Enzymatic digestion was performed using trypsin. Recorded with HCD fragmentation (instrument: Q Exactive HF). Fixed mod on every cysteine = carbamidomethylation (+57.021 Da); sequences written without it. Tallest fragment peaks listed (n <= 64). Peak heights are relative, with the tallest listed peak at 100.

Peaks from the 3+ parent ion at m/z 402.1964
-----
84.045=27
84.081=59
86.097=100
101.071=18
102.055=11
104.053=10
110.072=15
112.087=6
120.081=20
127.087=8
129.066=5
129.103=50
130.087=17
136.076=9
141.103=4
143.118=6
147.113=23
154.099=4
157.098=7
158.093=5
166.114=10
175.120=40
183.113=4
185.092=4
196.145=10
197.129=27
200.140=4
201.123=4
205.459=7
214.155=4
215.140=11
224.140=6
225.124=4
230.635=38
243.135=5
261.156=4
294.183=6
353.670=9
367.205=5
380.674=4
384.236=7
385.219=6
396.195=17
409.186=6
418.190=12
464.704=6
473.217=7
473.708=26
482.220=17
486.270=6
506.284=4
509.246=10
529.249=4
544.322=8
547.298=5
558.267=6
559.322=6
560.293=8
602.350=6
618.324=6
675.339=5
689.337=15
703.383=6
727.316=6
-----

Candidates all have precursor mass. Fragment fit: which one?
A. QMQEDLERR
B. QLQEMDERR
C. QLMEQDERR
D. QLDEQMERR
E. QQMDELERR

B

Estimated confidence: very strong, 99%
Ions assigned: 84.05 [imm(E-H2O)]; 86.10 [imm(L/I)]; 101.07 [a(1)]; 102.06 [imm(E)]; 104.05 [imm(M)]; 112.09 [imm(R-NH3)]; 158.09 [y(1)-NH3]; 166.11 [y(2)(2+)]; 175.12 [y(1)]; 214.16 [a(2)]; 224.14 [b(2)-H2O]; 225.12 [b(2)-NH3]; 230.64 [y(3)(2+)]; 353.67 [y(5)(2+)]; 396.20 [prec-H2O(3+)]; 409.19 [y(6)-H2O(2+)]; 418.19 [y(6)(2+)]; 473.22 [y(7)-H2O(2+)]; 473.71 [y(7)-NH3(2+)]; 482.22 [y(7)(2+)]; 558.27 [y(4)-NH3]; 727.32 [b(6)-H2O]